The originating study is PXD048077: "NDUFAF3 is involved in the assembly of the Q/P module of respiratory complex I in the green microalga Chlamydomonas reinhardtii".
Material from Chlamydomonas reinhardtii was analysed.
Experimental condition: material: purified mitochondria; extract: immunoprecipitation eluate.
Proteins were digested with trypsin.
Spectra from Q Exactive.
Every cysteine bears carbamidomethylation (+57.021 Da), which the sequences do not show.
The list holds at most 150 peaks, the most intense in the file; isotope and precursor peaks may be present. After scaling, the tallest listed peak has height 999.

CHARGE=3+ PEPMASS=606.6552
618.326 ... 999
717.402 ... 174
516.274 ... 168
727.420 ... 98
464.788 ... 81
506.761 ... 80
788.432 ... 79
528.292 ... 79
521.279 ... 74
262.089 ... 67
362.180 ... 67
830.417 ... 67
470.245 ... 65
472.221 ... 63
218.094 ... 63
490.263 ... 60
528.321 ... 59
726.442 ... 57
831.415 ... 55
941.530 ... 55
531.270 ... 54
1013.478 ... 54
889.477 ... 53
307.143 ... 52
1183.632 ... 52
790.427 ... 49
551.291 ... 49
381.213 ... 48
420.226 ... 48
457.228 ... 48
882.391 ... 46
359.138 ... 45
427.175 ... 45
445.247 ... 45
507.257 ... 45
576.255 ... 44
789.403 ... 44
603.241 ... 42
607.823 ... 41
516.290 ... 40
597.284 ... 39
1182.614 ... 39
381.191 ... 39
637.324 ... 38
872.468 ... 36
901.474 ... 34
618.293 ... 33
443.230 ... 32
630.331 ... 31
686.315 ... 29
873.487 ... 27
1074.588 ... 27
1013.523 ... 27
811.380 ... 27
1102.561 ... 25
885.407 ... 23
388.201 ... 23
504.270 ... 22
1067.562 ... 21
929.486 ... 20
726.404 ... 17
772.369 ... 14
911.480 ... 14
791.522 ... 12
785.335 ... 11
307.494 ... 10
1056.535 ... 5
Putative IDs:
* VKVCVDEVTAVPTLCK [99%]
PTMs: only the fixed ones
Molecular formula: C78H136N20O25S2
Theoretical neutral mass: 1816.9427 Da
Bond coverage: 8 of 15
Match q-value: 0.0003
Neutral mass: 1816.944 Da
Annotated peaks:
307.143	y2 +CK
420.226	y3 +L
521.279	y4 +T
618.326	y5 +P
717.402	y6 +V
788.432	y7 +A
889.477	y8 +T
445.247	y8^2+
830.417	b7
929.486	b8 +V
551.291	b10^2+ +TA
872.468	y8-NH3
470.245	b4-NH3
911.480	b8-H2O
1013.478	b9-NH3
506.761	b9-H2O^2+
1182.614	b11-H2O
1183.632	b11-NH3
388.201	internal-KVC
831.415	b7 M+1